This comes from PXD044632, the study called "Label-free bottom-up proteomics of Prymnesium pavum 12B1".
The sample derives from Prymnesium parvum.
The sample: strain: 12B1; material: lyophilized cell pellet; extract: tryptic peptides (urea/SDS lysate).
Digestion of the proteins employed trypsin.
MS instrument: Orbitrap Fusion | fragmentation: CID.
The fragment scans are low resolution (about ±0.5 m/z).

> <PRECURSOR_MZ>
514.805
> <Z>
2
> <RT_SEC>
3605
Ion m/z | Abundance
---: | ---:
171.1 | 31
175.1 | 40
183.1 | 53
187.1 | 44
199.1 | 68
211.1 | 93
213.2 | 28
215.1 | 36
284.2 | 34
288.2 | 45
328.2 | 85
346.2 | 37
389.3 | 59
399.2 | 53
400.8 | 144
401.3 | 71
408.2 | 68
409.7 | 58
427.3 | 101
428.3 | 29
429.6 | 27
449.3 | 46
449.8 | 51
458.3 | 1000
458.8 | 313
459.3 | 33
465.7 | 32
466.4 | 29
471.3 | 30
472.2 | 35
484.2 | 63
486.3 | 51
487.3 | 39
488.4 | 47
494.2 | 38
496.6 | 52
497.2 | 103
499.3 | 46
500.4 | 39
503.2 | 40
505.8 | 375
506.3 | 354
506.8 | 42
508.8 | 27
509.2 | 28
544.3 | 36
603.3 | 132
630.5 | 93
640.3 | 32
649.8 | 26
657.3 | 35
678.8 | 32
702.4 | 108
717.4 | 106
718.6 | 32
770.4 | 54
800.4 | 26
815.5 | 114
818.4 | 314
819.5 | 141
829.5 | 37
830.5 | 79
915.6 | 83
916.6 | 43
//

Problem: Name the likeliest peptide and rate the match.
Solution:
1. IPTSLQTIR (0.99)

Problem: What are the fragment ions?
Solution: 458.3 is y8^2+, 505.8 is p-H2O^2+, 818.4 is y7, 400.8 is y7-H2O^2+, 819.5 is y7 isotope, 717.4 is y6, 211.1 is b2, 630.5 is y5, 915.6 is y8, 389.3 is y3, 399.2 is b4, 183.1 is a2, 499.3 is y4-H2O, 288.2 is y2, 916.6 is y8 isotope, 175.1 is y1, 494.2 is b5-H2O, 284.2 is a3, 718.6 is y6 isotope, 640.3 is b6, 800.4 is y7-H2O

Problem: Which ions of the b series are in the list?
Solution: b2, b4 and b6.

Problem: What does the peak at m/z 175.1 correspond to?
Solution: What appears at m/z 175.1 is y1, namely the last residue (R), charge 1+.

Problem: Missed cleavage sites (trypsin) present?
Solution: Count: 0.

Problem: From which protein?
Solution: Mannosyltransferase (AB1Y20_000308, A0AB34K4Z2), residues 511 to 519.